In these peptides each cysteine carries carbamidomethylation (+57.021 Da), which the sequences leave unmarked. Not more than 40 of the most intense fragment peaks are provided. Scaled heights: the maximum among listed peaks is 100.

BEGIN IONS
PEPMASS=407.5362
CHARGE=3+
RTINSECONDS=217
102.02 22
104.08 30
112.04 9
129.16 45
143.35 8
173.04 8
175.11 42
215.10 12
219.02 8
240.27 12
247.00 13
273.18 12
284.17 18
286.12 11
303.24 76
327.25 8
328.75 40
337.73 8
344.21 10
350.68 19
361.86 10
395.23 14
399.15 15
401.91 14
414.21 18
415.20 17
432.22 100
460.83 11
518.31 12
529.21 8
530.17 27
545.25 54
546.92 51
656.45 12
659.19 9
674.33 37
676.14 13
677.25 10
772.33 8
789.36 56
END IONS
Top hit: TIAQM[Oxidation]IDEQR (prob. 0.99)
Modifications: oxidation on M5; Formula: C49H85N15O19S; Theoretical neutral mass: 1219.5867 Da; Order not shown by the fragments: T1-I2, M5-I6
Interpreted peaks:
175.11  y1
215.10  b2
286.12  b3
303.24  y2
328.75  b6-H2O(2+)
337.73  b6(2+)
395.23  b7(2+) or y6-H2O(2+)
401.91  precursor-H2O(3+)
414.21  b4
432.22  y3
529.21  y4-H2O
530.17  y4-NH3
674.33  b6
772.33  b7-NH3
789.36  b7

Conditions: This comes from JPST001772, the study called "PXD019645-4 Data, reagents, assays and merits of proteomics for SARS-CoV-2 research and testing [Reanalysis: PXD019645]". The digestion used trypsin. Instrument = Orbitrap Fusion Lumos. Expect fragment mass errors of up to 0.5 m/z.